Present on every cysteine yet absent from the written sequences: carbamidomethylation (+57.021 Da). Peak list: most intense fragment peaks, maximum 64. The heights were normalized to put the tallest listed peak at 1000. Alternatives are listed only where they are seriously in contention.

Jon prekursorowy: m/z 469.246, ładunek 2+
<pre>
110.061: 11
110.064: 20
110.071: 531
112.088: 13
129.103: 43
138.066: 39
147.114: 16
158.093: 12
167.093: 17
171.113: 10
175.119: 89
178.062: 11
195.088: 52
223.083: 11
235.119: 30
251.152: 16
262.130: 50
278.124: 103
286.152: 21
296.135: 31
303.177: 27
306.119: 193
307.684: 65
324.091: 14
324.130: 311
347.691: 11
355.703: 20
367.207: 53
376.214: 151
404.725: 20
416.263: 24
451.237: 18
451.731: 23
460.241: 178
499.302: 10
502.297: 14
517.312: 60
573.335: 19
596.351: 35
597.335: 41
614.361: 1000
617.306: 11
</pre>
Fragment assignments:
y1 175.12
y2 303.18
y3 416.26
y4 517.31
y5 614.36
y5 2+ 307.68
y6 2+ 376.21
y7 2+ 404.73
b3 324.13
y1-NH3 158.09
y2-NH3 286.15
y4-H2O 499.30
y5-H2O 596.35
y5-NH3 597.34
y6-H2O 2+ 367.21
b3-H2O 306.12
b6-H2O 617.31
a3 296.14
prec-H2O 2+ 460.24
GH-CO internal 167.09
GH internal 195.09
HP internal 235.12
immonium H 110.07
immonium R-NH3 112.09
Candidate: EGHPTIQR - very strong, 99%
Monoisotopic mass: 936.4777 Da
Bond coverage: 7 of 7
Residues the ladder does not order: none

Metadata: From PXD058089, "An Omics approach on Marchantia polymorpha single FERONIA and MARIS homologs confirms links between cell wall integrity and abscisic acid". Sample origin: Marchantia polymorpha. The digest was prepared with trypsin. Fragmentation was carried out by HCD, with Q Exactive Plus as the instrument.